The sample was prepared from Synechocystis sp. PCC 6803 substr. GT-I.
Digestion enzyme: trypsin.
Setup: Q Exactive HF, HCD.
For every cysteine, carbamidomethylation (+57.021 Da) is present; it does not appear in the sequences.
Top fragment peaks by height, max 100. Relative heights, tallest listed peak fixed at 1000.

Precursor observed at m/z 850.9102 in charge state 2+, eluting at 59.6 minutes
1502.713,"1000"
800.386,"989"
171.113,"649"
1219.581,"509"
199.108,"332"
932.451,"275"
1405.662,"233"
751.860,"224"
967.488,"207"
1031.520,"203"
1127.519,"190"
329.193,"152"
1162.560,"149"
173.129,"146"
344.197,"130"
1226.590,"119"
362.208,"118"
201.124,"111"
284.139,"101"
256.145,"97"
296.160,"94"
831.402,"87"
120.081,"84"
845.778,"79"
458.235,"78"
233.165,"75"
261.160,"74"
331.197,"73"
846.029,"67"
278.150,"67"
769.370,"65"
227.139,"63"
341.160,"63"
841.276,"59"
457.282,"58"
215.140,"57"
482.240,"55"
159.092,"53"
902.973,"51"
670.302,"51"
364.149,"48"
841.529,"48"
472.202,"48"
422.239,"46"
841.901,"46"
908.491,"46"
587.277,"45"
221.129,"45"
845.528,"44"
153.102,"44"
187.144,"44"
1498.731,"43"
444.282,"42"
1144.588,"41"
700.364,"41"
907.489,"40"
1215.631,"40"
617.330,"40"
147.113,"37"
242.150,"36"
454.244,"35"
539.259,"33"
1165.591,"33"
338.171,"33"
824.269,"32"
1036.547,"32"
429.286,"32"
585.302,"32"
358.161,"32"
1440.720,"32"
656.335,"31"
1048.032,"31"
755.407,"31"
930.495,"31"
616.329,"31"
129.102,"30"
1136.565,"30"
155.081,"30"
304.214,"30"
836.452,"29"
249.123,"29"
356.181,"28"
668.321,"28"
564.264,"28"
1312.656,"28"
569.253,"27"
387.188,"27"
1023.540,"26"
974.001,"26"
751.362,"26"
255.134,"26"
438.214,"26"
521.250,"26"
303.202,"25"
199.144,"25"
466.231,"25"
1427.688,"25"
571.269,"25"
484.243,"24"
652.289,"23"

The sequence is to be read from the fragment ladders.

Converting the precursor at m/z 850.9102 (2+) to neutral mass gives 1699.806 Da.

With water plus a proton (19.018) as the starting point, the y ladder from the C-terminus reads:
y? 329.193: +310.175 = residues not identified by this step
y? 458.235: +129.042 = E
y? 587.277: +129.042 = E
y? 700.364: +113.087 = L/I
y? 831.402: +131.038 = M
y? 932.451: +101.049 = T
y? 1031.520: +99.069 = V
y? 1162.560: +131.040 = M
y? 1219.581: +57.021 = G
y? 1405.662: +186.081 = W
y? 1502.713: +97.051 = P
From the end of the y ladder to the whole peptide (MH+): 198.10 = a gap, perhaps P + T

Beginning at a proton (1.007), read the b ions from the N-terminus:
b2 199.108: +198.101 = a gap, perhaps P + T
b3 296.160: +97.052 = P
b4 482.240: +186.080 = W
b5 539.259: +57.019 = G
b6 670.302: +131.043 = M
b7 769.370: +99.068 = V

That gives (198.101 Da)PWGMVTMLEE(310.175 Da); these steps do not settle the rest. L = Leu or Ile.

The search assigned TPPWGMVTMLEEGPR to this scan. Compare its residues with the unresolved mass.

Gap 198.101 -> TP (198.100)
Gap 310.175 -> GPR (310.175)
Total: 1699.806 Da calculated, 1699.806 Da from the precursor.

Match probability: 0.99
Labelled peaks:
155.081 → int(GP)
159.092 → imm. W
171.113 → a2
173.129 → int(VT-CO)
199.108 → b2
201.124 → int(VT)
256.145 → int(PW-CO)
278.150 → b3-H2O
284.139 → int(PW)
296.160 → b3
329.193 → y3
341.160 → int(PWG)
438.214 → int(PPWG)
454.244 → a4
458.235 → y4
472.202 → int(PWGM)
482.240 → b4
521.250 → b5-H2O
539.259 → b5
569.253 → int(PPWGM)
571.269 → int(PWGMV)
587.277 → y5
652.289 → b6-H2O
668.321 → int(PPWGMV)
670.302 → b6
700.364 → y6
751.362 → b7-H2O
751.860 → y13²⁺
769.370 → b7
800.386 → y14²⁺
831.402 → y7
841.901 → precursor-H2O²⁺
932.451 → y8
1031.520 → y9
1162.560 → y10
1219.581 → y11
1405.662 → y12
1502.713 → y13
Probably mixed in: LFTIVCPDVAYFGAK (2+, m/z 850.94): y1 147.113, b2 261.160, b3 362.208, y4 422.239, y5 585.302, y7 755.407, y9 967.488, y10 1127.519, y11 1226.590, y13 1440.720